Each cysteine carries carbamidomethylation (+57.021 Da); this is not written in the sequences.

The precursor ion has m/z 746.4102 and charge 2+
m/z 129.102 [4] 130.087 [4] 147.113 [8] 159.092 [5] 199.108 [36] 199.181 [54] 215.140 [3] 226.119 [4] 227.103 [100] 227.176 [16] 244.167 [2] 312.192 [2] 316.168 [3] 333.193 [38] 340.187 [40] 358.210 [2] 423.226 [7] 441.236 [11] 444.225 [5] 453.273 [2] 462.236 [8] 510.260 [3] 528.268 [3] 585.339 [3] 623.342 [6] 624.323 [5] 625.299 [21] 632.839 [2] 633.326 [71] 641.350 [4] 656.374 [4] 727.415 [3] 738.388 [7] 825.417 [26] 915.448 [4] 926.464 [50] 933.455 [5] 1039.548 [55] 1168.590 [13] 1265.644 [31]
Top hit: LIPQ(deam)ITSIYEWK, almost certain, 99%
Chemical formula: C72H110N14O20; Theoretical neutral mass: 1490.8021 Da; Error: +2.5 ppm; Intensity explained: 93%; From protein: Protein CutA (CUTA, O60888); Position in protein: 99-110; Taxon: Homo sapiens; Precursor neutral mass: 1490.806 Da
Fragment ions: internal-PQ(deam) (227.10) | y10^2 (633.33) | y8 (1039.55) | a2 (199.18) | y7 (926.46) | internal-IPQ(deam) (340.19) | y2 (333.19) | internal-PQ(deam)-CO (199.11) | y10 (1265.64) | y6 (825.42) | y4 (625.30) | b2 (227.18) | y9 (1168.59) | internal-PQ(deam)IT (441.24) | y1 (147.11) | y3 (462.24) | y5 (738.39) | y10-H2O^2 (624.32) | immonium W (159.09) | y3-H2O (444.23) | y1-H2O (129.10) | internal-PQ(deam)ITSI (641.35) | y1-NH3 (130.09) | internal-IT (215.14) | internal-PQ(deam)ITS (528.27) | y2-NH3 (316.17) | b4 (453.27)

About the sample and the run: The sample analysed here came from Homo sapiens. Fragmentation was carried out by HCD.